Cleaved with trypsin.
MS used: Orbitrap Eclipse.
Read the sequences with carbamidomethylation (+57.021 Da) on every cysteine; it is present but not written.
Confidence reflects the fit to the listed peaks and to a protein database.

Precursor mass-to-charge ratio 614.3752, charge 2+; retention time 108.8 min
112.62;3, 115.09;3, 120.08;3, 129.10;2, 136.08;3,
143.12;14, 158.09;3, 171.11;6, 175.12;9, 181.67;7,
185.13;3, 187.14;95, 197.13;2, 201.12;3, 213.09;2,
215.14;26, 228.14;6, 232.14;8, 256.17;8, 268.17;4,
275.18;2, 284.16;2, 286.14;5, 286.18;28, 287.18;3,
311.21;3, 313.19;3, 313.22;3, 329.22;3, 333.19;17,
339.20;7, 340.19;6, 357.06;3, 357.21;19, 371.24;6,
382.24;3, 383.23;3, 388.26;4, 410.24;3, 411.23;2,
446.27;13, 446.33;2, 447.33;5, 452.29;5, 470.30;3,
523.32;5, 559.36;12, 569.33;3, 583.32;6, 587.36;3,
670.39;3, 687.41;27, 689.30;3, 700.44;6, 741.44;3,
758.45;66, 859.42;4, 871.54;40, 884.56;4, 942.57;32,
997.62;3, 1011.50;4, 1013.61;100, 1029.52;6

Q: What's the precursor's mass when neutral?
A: Evaluating 2 × (m/z − 1.00728) gives 1226.736 Da.

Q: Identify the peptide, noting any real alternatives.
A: TIAALAQLLTGR (very high)

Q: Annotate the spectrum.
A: 1013.61 (y10); 187.14 (a2); 758.45 (y7); 871.54 (y8); 942.57 (y9); 286.18 (b3); 687.41 (y6); 215.14 (b2); 357.21 (b4); 333.19 (y3); 446.27 (y4); 559.36 (y5); 175.12 (y1); 256.17 (int IAA); 232.14 (y2); 339.20 (b4-18); 523.32 (b6-18); 452.29 (b5-18); 268.17 (b3-18); 670.39 (y6-17); 185.13 (int IA); 158.09 (y1-17); 313.19 (int LAQ); 197.13 (b2-18)